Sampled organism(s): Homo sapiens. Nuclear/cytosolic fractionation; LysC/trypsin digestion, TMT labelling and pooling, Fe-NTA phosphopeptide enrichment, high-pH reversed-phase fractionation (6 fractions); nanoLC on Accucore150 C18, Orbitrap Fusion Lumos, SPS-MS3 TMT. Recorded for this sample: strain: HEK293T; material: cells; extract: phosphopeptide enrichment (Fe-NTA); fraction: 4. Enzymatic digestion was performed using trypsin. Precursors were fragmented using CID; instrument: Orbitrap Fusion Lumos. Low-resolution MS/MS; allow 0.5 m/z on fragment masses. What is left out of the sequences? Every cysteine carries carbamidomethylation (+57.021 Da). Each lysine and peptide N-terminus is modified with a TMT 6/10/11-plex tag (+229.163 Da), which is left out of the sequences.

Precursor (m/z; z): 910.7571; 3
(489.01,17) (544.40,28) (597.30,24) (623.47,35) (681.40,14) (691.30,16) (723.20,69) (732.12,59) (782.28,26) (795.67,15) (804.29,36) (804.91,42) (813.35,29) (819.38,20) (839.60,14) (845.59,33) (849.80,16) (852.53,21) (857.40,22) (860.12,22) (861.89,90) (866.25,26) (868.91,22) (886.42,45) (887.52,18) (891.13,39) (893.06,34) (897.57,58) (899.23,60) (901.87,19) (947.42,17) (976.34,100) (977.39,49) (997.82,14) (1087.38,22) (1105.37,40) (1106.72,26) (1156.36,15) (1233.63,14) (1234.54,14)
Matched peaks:
y5	597.30
y8 +PDS[+79.9663]	976.34
y9 +E	1105.37
b4	691.30
b5 +Q	819.38
b6 +Q	947.42
b9 +GTQ	1233.63
b10(2+) +Q	681.40
b11(2+) +T	732.12
y9-H2O	1087.38
b13-H2O(2+)	868.91
b12-H2O(2+) or y13-H2O(2+)	804.29
y13(2+) or b12(2+)	813.35
y8+i	977.39
Potential peptides: {"NTVFQQGTQQTYEPDS[+79.9663]PPEVR": 0.90}
Elemental formula: C112[13C]4H178N30[15N]O43P; Precursor mass error: -1.5 ppm; Intensity explained: 36%; Bond coverage: 9 of 20; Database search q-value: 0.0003; Protein: 5'-3' DNA helicase ZGRF1 (ZGRF1, Q86YA3); Position in protein: 849-869; Residues whose order the peaks leave open: N1-F4, G7-Q9, P14-S16, P17-R21